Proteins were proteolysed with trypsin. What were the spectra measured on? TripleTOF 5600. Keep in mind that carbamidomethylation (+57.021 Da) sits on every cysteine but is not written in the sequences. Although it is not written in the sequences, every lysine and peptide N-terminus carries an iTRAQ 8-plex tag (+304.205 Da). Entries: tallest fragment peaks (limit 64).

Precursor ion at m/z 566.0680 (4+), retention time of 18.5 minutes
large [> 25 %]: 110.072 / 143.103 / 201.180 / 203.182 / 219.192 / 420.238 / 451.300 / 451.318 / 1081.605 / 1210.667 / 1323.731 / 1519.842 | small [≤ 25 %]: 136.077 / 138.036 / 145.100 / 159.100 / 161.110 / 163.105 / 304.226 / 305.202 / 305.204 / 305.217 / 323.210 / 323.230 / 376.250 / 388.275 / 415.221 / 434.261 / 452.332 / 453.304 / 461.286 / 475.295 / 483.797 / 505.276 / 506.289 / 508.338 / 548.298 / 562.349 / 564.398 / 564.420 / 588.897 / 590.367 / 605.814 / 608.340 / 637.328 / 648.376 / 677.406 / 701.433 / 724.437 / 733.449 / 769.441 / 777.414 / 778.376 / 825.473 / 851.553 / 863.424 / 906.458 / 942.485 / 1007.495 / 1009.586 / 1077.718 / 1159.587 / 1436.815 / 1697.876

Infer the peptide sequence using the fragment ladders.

For precursor m/z 566.0680 and charge 4+: neutral mass 2260.243 Da.

y series, read from the C-terminus, starting from water plus a proton (19.018):
y1 451.318: +432.300 = K(+304.21)
y2 564.398: +113.080 = L/I
y3 724.437: +160.039 = C(+57.02)
y4 825.473: +101.036 = T
Mass difference, last y ion to MH+: 1435.78 = a stretch that the mass alone does not identify

Reading from the N-terminal end, the b series starts at a proton (1.007):
b1 420.238: +419.231 = D with the terminal +304.21
b? 1081.605: +661.367 = a stretch that the mass alone does not identify
b? 1210.667: +129.062 = E
b? 1436.815: +226.148 = a stretch that the mass alone does not identify
b? 1697.876: +261.061 = a gap that may be C(+57.02) + T, or M(+15.99) + N (this step gives no order)
MH+ - H2O - last b ion: 545.36 = a stretch that the mass alone does not identify

Reading, N- to C-terminus: D[gap 661.367]E[gap 226.148]TCLK (unresolved stretches are given as masses). I and L are not distinguished.

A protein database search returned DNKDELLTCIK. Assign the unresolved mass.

- NK(+304.21)D: calculated 661.370, observed 661.367
- LL: calculated 226.168, observed 226.148
Calculated mass 2260.286 Da; observed 2260.243 Da.

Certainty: confident, 99%
Fragment annotation: 305.22 [cleaved tag] | 420.24 [b1] | 451.32 [y1] | 461.29 [y5-17(2+)] | 475.30 [b3-17(2+)] | 483.80 [b3(2+)] | 506.29 [a2] | 564.40 [y2] | 605.81 [b5(2+)] | 648.38 [y8(2+)] | 724.44 [y3] | 769.44 [b8(2+)] | 825.47 [y4] | 1081.61 [b4] | 1210.67 [b5] | 1323.73 [b6] | 1436.82 [b7] | 1519.84 [b8-18] | 1697.88 [b9]